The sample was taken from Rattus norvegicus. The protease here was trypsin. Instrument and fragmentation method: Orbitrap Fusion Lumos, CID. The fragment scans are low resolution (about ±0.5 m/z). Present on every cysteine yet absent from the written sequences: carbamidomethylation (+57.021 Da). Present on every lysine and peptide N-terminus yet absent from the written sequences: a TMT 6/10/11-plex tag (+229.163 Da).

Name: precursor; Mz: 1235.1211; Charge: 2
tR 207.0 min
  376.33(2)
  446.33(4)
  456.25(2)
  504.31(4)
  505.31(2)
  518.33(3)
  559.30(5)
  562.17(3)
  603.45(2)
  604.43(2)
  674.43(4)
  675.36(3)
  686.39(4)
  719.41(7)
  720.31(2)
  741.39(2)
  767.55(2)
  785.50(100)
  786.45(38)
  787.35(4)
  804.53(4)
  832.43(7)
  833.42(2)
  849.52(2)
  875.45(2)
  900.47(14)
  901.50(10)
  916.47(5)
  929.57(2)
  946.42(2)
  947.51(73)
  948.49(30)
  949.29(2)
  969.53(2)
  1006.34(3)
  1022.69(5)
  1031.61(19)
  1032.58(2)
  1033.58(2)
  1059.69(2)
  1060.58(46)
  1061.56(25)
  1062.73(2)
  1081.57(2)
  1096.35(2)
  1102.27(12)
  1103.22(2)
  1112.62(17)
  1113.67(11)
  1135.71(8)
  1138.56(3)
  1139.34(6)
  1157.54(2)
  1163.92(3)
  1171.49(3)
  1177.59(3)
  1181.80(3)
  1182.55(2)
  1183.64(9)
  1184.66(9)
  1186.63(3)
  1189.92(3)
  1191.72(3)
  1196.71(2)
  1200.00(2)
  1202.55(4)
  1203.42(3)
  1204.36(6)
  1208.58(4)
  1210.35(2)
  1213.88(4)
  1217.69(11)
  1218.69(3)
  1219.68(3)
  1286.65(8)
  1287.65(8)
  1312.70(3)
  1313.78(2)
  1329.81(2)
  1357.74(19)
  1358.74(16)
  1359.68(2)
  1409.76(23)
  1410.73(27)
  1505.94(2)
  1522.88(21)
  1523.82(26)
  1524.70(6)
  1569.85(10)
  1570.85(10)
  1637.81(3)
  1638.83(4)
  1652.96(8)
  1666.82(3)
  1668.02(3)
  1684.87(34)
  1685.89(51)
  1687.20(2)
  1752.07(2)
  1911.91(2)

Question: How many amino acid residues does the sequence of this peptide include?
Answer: Number of residues: 20.

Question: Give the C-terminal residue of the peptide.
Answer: It is arginine (R).

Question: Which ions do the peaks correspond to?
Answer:
ion	m/z
b2	446.33
y4	518.33
b3	559.30
b4	719.41
b4 isotope	720.31
y7	785.50
y7 isotope	786.45
a5	804.53
b5	832.43
b5 isotope	833.42
y8	900.47
y8 isotope	901.50
b6-H2O	929.57
b6	947.51
b6 isotope	948.49
b7	1060.58
b7 isotope	1061.56
y10	1112.62
y10 isotope	1113.67
b8	1157.54
y11	1183.64
b9	1286.65
b9 isotope	1287.65
y12	1312.70
y12 isotope	1313.78
a10	1329.81
b10	1357.74
b10 isotope	1358.74
y13	1409.76
y14	1522.88
b12	1569.85
b12 isotope	1570.85
y15	1637.81
b13-H2O	1666.82
b13-H2O isotope	1668.02
b13	1684.87

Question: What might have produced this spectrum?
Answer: SELCLDLPEAPDDPAVLETR
Posterior probability: 99%
Close rivals: none in contention

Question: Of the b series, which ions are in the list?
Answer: b2, b3, b4, b5, b6, b7, b8, b9, b10, b12 and b13.

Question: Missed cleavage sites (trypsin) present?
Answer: Missed sites: 0.